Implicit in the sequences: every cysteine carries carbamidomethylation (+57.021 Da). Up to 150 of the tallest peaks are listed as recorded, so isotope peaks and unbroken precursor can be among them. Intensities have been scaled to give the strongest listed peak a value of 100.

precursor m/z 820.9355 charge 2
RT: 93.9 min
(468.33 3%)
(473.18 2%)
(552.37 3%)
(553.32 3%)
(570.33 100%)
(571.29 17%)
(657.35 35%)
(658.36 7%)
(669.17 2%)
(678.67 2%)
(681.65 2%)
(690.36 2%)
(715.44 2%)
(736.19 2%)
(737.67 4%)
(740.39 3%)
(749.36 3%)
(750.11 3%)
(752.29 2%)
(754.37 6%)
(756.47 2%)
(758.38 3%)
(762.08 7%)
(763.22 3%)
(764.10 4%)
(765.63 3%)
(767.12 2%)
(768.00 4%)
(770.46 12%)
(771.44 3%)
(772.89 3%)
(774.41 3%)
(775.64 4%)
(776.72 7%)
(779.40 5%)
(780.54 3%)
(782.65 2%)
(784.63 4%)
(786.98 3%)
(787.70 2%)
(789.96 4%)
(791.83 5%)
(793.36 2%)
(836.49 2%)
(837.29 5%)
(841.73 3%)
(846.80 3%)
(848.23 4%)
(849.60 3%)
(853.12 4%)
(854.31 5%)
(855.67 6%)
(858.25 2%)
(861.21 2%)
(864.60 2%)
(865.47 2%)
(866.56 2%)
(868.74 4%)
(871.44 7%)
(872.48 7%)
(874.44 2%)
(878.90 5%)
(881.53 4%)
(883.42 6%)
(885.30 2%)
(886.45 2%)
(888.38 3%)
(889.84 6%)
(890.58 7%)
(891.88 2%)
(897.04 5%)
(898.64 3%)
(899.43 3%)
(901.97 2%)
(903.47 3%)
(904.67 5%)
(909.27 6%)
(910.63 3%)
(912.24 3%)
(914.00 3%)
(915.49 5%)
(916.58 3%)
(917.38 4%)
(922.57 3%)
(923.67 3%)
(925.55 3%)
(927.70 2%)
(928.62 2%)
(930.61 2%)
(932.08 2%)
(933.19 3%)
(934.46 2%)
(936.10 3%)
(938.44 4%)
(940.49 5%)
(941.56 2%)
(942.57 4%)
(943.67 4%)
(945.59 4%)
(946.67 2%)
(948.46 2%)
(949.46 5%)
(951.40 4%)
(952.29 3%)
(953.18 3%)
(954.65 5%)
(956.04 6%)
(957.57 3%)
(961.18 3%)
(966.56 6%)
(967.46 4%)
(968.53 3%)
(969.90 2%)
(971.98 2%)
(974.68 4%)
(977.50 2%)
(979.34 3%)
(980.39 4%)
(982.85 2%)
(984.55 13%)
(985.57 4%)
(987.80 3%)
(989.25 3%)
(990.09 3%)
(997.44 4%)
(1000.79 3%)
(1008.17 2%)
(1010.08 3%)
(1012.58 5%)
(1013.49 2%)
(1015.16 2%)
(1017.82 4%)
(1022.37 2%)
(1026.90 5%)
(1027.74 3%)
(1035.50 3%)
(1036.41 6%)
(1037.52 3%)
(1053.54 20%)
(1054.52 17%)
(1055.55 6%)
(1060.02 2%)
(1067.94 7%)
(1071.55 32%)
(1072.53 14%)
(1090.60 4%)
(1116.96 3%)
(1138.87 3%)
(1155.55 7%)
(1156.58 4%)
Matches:
#1 DGITVTGNLLSPPNSR (0.90)
Formula: C69H117N21O25
Error: +2.1 ppm
Share of listed intensity explained: 36%
Backbone bonds with an ion: 4 of 15
From protein: Uncharacterized ABC transporter ATP-binding protein C825.01 (SPCC825.01, Q9USH9)
Position in protein: 259-274
Protein's organism: Schizosaccharomyces pombe
Residues whose order the peaks leave open: D1-N8, P12-R16
Marked peaks:
y(5) 570.33
y(6) 657.35
y(7) 770.46
b(8) 758.38
b(9) 871.44
b(10) 984.55
b(11) 1071.55
b(8)-H2O 740.39
b(10)-H2O 966.56
b(11)-H2O 1053.54
y(5) iso1 571.29
y(6) iso1 658.36
y(7) iso1 771.44
b(10) iso1 985.57
b(11) iso1 1072.53

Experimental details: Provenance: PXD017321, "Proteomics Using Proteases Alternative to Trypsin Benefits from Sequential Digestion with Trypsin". The sample comes from Schizosaccharomyces pombe OY26. Sample details: strain: oy26; material: whole cell lysate; extract: in-gel digest with AspN. enzyme=Asp-N. Spectra were acquired by CID fragmentation; the instrument was LTQ Orbitrap Elite. MS2 resolution: low (0.5 m/z tolerance).